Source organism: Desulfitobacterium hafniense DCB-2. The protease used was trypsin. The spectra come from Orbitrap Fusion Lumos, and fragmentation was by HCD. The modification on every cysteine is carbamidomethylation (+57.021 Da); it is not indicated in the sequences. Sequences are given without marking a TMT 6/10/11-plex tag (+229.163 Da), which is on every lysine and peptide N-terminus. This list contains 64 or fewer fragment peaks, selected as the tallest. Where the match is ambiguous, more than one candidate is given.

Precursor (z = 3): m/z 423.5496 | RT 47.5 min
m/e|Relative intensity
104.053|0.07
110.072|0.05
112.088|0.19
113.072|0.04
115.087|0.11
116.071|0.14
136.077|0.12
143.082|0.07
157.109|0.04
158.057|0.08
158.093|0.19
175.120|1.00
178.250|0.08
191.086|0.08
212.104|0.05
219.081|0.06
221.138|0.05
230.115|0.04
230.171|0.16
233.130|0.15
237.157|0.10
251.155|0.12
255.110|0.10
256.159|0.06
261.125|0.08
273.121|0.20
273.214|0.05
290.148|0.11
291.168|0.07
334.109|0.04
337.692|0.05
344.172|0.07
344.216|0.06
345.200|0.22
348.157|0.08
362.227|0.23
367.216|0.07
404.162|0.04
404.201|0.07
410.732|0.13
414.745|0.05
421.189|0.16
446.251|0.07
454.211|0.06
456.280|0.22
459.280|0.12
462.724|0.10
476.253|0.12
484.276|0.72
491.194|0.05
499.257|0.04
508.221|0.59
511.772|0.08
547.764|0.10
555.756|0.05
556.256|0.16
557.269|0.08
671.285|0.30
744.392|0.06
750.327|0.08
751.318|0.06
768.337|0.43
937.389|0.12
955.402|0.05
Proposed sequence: DRPYSMDR, confident, 99%
Formula: C50[13C]4H86N15[15N]O17S; Calculated monoisotopic mass: 1267.6182 Da; Precursor error: +6.9 ppm; Explained intensity: 67%; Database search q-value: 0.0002; Taxon: Desulfitobacterium hafniense; Observed mass: 1267.627 Da
Matched peaks:
y1	175.120
b2-NH3	484.276
y4	508.221
y6	768.337
y5	671.285
b1	345.200
y2-NH3	273.121
y1-NH3	158.093
imm R-NH3	112.088
intact tag	230.171
y3	421.189
int PY-CO	233.130
b2++	251.155
imm Y	136.077
y2	290.148
y7++	462.724
b7++	547.764
int SM-CO	191.086
int PY	261.125
int PYS	348.157
y6-H2O	750.327
imm M	104.053
b3-NH3++	291.168
int SM	219.081
b4-NH3	744.392
y7-NH3++	454.211
y6-NH3	751.318
y4-NH3	491.194
y1-H2O	157.109
y3-NH3	404.162
int SMD	334.109